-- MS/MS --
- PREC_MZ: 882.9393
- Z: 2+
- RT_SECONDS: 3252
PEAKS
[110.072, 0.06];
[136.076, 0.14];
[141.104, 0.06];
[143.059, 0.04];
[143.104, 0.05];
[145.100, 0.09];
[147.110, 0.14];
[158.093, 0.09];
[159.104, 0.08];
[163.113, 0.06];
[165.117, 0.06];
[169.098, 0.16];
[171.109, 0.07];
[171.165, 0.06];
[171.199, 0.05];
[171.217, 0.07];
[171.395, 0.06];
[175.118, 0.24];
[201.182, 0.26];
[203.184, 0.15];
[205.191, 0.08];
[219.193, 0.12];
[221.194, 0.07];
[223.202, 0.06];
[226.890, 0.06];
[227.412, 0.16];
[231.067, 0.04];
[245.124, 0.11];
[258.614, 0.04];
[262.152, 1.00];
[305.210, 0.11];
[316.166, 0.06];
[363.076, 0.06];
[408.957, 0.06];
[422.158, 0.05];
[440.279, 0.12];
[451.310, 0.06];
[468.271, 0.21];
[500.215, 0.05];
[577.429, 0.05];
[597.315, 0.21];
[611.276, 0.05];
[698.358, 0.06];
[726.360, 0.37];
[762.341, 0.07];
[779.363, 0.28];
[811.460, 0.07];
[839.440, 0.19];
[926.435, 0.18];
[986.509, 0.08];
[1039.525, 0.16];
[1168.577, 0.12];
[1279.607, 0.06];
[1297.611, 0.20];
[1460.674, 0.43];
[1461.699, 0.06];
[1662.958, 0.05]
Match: (itraq8)-YEELFPAFSDSR
ID confidence: secure
PTMs: an iTRAQ 8-plex tag on the N-terminus
Matched intensity: 59%
Backbone bonds with an ion: 8 of 11
Peak labels:
262.152,y2
726.360,b3
779.363,y7
175.118,y1
468.271,b1
597.315,b2
1297.611,y11
839.440,b4
926.435,y8
169.098,internal-PA
1039.525,y9
136.076,immonium Y
1168.577,y10
440.279,a1
245.124,y2-NH3
305.210,cleaved tag
158.093,y1-NH3
986.509,b5
762.341,y7-NH3
698.358,a3
316.166,internal-FPA
1279.607,y11-H2O
611.276,y5

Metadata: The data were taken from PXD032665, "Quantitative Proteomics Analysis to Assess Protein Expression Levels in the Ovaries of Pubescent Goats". The biological source of the sample is Capra hircus. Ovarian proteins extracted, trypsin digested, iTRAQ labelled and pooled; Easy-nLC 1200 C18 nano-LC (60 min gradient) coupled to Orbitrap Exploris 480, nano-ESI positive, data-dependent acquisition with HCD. Conditions of this sample: strain: Anhui white goat; material: ovary; itraq mix: prepubertal and pubertal ovaries. The digesting enzyme was trypsin.